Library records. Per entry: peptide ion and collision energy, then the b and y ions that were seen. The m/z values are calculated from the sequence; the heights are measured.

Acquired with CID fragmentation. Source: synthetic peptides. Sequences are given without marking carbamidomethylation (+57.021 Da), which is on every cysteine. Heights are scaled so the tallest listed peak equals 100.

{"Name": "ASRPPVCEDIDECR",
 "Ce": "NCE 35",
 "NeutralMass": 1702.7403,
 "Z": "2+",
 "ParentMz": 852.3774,
 "masses": [315.178, 335.150, 464.192, 563.271, 579.219, 608.352, 646.766, 685.306, 692.303, 695.292, 765.322, 768.382, 773.343, 807.330, 816.859, 897.425, 936.373, 1012.452, 1096.403, 1125.536, 1195.472, 1240.563, 1292.525, 1369.605, 1389.577, 1529.636],
 "heights": [13, 29, 66, 1, 4, 4, 2, 2, 66, 25, 7, 2, 3, 35, 2, 11, 3, 89, 8, 8, 2, 100, 5, 29, 46, 4],
 "ion": ["b3", "y2", "y3", "b10²⁺", "y4", "b6", "y10²⁺", "b12²⁺", "y5", "y11²⁺", "b13²⁺", "b7", "y12²⁺", "y6", "y13²⁺", "b8", "y7", "b9", "y8", "b10", "y9", "b11", "y10", "b12", "y11", "b13"]}

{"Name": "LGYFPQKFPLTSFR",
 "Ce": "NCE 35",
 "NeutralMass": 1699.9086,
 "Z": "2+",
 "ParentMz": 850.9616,
 "masses": [322.187, 334.176, 409.219, 434.240, 481.245, 498.287, 510.267, 562.317, 578.297, 610.843, 623.351, 646.856, 684.377, 706.356, 720.404, 763.906, 765.909, 794.420, 834.451, 867.472, 981.519, 995.567, 1123.626, 1191.656, 1220.679, 1292.704, 1367.747, 1379.736, 1526.804],
 "heights": [2, 10, 4, 1, 3, 1, 3, 1, 2, 65, 2, 1, 35, 6, 73, 2, 16, 14, 11, 59, 20, 31, 10, 3, 100, 3, 3, 1, 3],
 "ion": ["y2", "b3", "y3", "y7²⁺", "b4", "y8²⁺", "y4", "y9²⁺", "b5", "y10²⁺", "y5", "b11²⁺", "y11²⁺", "b6", "y6", "b13²⁺", "y12²⁺", "y13²⁺", "b7", "y7", "b8", "y8", "y9", "b10", "y10", "b11", "y11", "b12", "b13"]}

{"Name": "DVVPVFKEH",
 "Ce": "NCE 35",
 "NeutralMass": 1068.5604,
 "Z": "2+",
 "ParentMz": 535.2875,
 "masses": [215.103, 314.171, 378.706, 413.214, 428.240, 477.774, 560.283, 659.351, 756.404, 855.472, 914.498],
 "heights": [30, 12, 52, 2, 32, 1, 8, 4, 100, 4, 3],
 "ion": ["b2", "b3", "y6²⁺", "y3", "y7²⁺", "y8²⁺", "y4", "y5", "y6", "y7", "b8"]}

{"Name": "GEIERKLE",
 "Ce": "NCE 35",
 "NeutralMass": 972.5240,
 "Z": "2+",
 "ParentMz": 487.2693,
 "masses": [148.060, 187.071, 261.145, 273.174, 300.155, 337.695, 357.201, 389.239, 394.237, 413.743, 429.198, 458.759, 545.341, 585.299, 674.383, 713.394, 787.467, 826.478],
 "heights": [5, 8, 12, 2, 7, 3, 3, 5, 75, 100, 7, 7, 26, 6, 22, 34, 16, 6],
 "ion": ["y1", "b2", "y2", "y4²⁺", "b3", "y5²⁺", "b6²⁺", "y3", "y6²⁺", "b7²⁺", "b4", "y7²⁺", "y4", "b5", "y5", "b6", "y6", "b7"]}

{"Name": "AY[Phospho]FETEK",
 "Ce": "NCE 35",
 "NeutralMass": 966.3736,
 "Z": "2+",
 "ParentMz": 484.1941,
 "masses": [147.113, 276.155, 315.074, 327.161, 377.203, 448.676, 462.142, 506.246, 591.185, 653.314, 692.233, 821.275, 896.344],
 "heights": [4, 4, 63, 2, 17, 13, 19, 11, 8, 100, 3, 7, 12],
 "ion": ["y1", "y2", "b2", "y5²⁺", "y3", "y6²⁺", "b3", "y4", "b4", "y5", "b5", "b6", "y6"]}

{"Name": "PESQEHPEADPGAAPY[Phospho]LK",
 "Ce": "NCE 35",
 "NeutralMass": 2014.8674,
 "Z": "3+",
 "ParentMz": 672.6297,
 "masses": [227.103, 260.197, 300.643, 314.135, 354.651, 442.193, 448.717, 467.699, 503.227, 506.231, 560.731, 571.236, 600.279, 606.271, 609.257, 637.768, 654.797, 708.295, 708.805, 723.327, 742.354, 799.375, 878.846, 895.393, 896.428, 934.390, 935.388, 959.915, 1005.427, 1011.455, 1082.492, 1120.454, 1308.587],
 "heights": [5, 1, 1, 2, 2, 1, 44, 8, 7, 2, 100, 2, 34, 1, 3, 6, 23, 29, 16, 2, 7, 10, 4, 33, 70, 3, 2, 5, 4, 2, 3, 22, 2],
 "ion": ["b2", "y2", "y4²⁺", "b3", "b6²⁺", "b4", "y8²⁺", "b8²⁺", "y3", "y9²⁺", "b10²⁺", "b5", "y4", "y11²⁺", "b11²⁺", "b12²⁺", "y12²⁺", "b6", "b14²⁺", "y13²⁺", "y6", "y7", "b16²⁺", "y16²⁺", "y8", "b8", "b17²⁺", "y17²⁺", "b9", "y9", "y10", "b10", "y12"]}

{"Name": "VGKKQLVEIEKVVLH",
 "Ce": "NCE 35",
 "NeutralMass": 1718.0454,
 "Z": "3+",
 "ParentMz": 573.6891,
 "masses": [269.161, 285.192, 298.200, 362.721, 368.229, 377.253, 413.287, 419.263, 441.774, 467.298, 483.785, 498.316, 533.319, 541.346, 562.837, 589.861, 595.393, 626.885, 653.890, 654.430, 676.419, 717.938, 724.435, 725.953, 753.498, 782.495, 810.496, 837.519, 882.541, 966.562, 995.625, 1065.630, 1124.667],
 "heights": [7, 3, 3, 1, 5, 4, 3, 17, 6, 13, 11, 10, 5, 11, 9, 2, 12, 11, 6, 18, 11, 29, 18, 19, 11, 100, 8, 10, 9, 10, 4, 1, 4],
 "ion": ["y2", "b3", "y5²⁺", "y6²⁺", "y3", "b7²⁺", "b4", "y7²⁺", "b8²⁺", "y4", "y8²⁺", "b9²⁺", "y9²⁺", "b5", "b10²⁺", "y10²⁺", "y5", "b11²⁺", "y11²⁺", "b6", "b12²⁺", "y12²⁺", "y6", "b13²⁺", "b7", "b14²⁺", "y14²⁺", "y7", "b8", "y8", "b9", "y9", "b10"]}

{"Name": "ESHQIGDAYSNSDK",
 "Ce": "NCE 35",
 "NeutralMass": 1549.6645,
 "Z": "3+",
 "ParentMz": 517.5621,
 "masses": [275.627, 326.656, 349.172, 357.159, 384.170, 392.677, 419.688, 450.191, 463.215, 478.701, 501.220, 544.736, 550.247, 595.283, 652.305, 702.787, 713.310, 767.332, 784.347, 838.369, 899.374, 956.396],
 "heights": [9, 1, 3, 26, 9, 8, 22, 5, 12, 15, 22, 4, 100, 2, 3, 3, 56, 6, 10, 12, 4, 2],
 "ion": ["y5²⁺", "b6²⁺", "y3", "y6²⁺", "b7²⁺", "y7²⁺", "b8²⁺", "y8²⁺", "y4", "y9²⁺", "b9²⁺", "b10²⁺", "y5", "b5", "b6", "b13²⁺", "y6", "b7", "y7", "b8", "y8", "y9"]}

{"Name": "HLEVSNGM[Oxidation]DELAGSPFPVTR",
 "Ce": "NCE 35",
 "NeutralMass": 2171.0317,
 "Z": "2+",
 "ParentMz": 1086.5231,
 "masses": [380.193, 472.288, 479.261, 566.293, 619.356, 680.336, 716.409, 737.358, 803.441, 860.462, 884.393, 931.500, 961.452, 999.420, 1017.994, 1044.584, 1128.463, 1173.626, 1241.547, 1288.653, 1312.584, 1369.605, 1435.689, 1456.637, 1492.710, 1606.753, 1693.785, 1700.758, 1792.853, 1896.880, 1921.896, 1997.927],
 "heights": [9, 41, 18, 9, 5, 9, 91, 5, 32, 100, 9, 64, 5, 45, 9, 36, 18, 59, 32, 23, 50, 14, 5, 45, 27, 23, 50, 27, 27, 9, 36, 9],
 "ion": ["b3", "y4", "b4", "b5", "y5", "b6", "y6", "b7", "y7", "y8", "b8", "y9", "y18²⁺", "b9", "y19²⁺", "y10", "b10", "y11", "b11", "y12", "b12", "b13", "y13", "b14", "y14", "y15", "y16", "b16", "y17", "b18", "y18", "b19"]}

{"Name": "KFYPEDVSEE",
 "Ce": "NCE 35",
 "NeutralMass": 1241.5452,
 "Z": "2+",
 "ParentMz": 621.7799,
 "masses": [276.171, 277.103, 364.135, 439.234, 440.216, 463.203, 483.732, 536.287, 548.253, 578.230, 665.329, 707.273, 780.356, 804.326, 879.425, 966.457, 967.389, 1095.499],
 "heights": [4, 5, 26, 74, 18, 7, 2, 4, 12, 10, 12, 3, 10, 100, 71, 23, 19, 37],
 "ion": ["b2", "y2", "y3", "b3", "b7²⁺", "y4", "b8²⁺", "b4", "b9²⁺", "y5", "b5", "y6", "b6", "y7", "b7", "b8", "y8", "b9"]}

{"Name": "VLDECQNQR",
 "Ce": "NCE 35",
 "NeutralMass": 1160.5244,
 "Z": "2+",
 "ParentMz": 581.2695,
 "masses": [175.119, 213.160, 303.178, 328.187, 353.158, 417.220, 457.229, 475.193, 531.735, 545.279, 617.260, 705.310, 745.319, 834.352, 859.361, 949.379, 987.420, 1062.463],
 "heights": [3, 15, 8, 13, 5, 23, 13, 26, 29, 17, 4, 38, 7, 25, 4, 100, 5, 2],
 "ion": ["y1", "b2", "y2", "b3", "y5²⁺", "y3", "b4", "y7²⁺", "y8²⁺", "y4", "b5", "y5", "b6", "y6", "b7", "y7", "b8", "y8"]}

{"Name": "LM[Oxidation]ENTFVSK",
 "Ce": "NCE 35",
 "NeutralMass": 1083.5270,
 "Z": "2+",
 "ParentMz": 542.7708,
 "masses": [234.145, 261.127, 333.213, 390.169, 480.282, 486.229, 504.212, 581.329, 605.260, 695.372, 752.328, 824.415, 851.397, 938.429, 971.450],
 "heights": [19, 23, 9, 6, 8, 33, 3, 8, 4, 17, 3, 100, 9, 3, 7],
 "ion": ["y2", "b2", "y3", "b3", "y4", "y8²⁺", "b4", "y5", "b5", "y6", "b6", "y7", "b7", "b8", "y8"]}

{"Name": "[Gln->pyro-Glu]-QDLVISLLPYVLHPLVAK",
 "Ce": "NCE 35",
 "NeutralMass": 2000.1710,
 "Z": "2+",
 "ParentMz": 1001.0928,
 "masses": [340.150, 439.219, 527.355, 552.303, 568.845, 625.387, 639.335, 664.414, 725.445, 752.419, 777.498, 781.987, 865.503, 876.567, 888.063, 945.577, 1039.630, 1136.683, 1249.767, 1362.851, 1449.883, 1474.830, 1562.967, 1784.036],
 "heights": [2, 27, 7, 32, 1, 1, 6, 6, 4, 5, 6, 2, 10, 3, 2, 2, 2, 100, 26, 4, 8, 6, 2, 2],
 "ion": ["b3", "b4", "y5", "b5", "y10²⁺", "y11²⁺", "b6", "y6", "y13²⁺", "b7", "y7", "y14²⁺", "b8", "y8", "y16²⁺", "y17²⁺", "y9", "y10", "y11", "y12", "y13", "b13", "y14", "b16"]}

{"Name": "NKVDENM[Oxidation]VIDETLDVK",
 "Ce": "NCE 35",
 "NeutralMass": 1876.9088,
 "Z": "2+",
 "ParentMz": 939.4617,
 "masses": [342.214, 361.208, 457.241, 474.292, 575.340, 586.283, 652.295, 700.326, 702.819, 704.383, 711.345, 759.361, 768.859, 816.875, 818.393, 819.409, 847.361, 866.409, 882.440, 932.494, 946.430, 1031.562, 1059.514, 1174.541, 1178.597, 1292.640, 1303.583, 1404.631, 1421.683, 1517.715, 1536.710, 1632.742, 1635.778, 1731.811],
 "heights": [20, 17, 20, 11, 31, 18, 2, 9, 4, 69, 1, 2, 4, 15, 8, 65, 12, 11, 32, 23, 7, 29, 46, 63, 17, 44, 23, 15, 34, 14, 83, 100, 50, 15],
 "ion": ["b3", "y3", "b4", "y4", "y5", "b5", "b11²⁺", "b6", "b12²⁺", "y6", "y12²⁺", "b13²⁺", "y13²⁺", "b14²⁺", "y14²⁺", "y7", "b7", "b15²⁺", "y15²⁺", "y8", "b8", "y9", "b9", "b10", "y10", "y11", "b11", "b12", "y12", "b13", "y13", "b14", "y14", "b15"]}